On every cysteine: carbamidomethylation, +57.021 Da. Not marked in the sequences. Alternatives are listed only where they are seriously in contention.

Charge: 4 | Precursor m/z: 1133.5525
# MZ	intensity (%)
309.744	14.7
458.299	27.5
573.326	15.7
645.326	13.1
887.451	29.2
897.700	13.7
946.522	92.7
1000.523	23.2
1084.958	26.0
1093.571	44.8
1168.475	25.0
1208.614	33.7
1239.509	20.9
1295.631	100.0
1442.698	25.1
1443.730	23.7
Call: AAELLM[+15.9949]ELLQDPTPLPPKLDDEEEDAAQFSDFPYIDTPIK 0.60
Annotation: 458.299 y4, 573.326 y5, 645.326 b6, 887.451 b8, 946.522 y8, 1000.523 b9, 1208.614 y10, 1295.631 y11, 1442.698 y12

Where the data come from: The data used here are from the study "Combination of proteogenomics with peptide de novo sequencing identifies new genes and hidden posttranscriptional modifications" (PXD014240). The sample comes from Sordaria macrospora. The sample: strain: R19027 (wild type); genotype: wild type; genome: PRJNA391581; material: mycelium; time: 7 days; medium: BMM liquid medium; method: trypsin digestion, pH 8. The protein sample was treated with trypsin for digestion.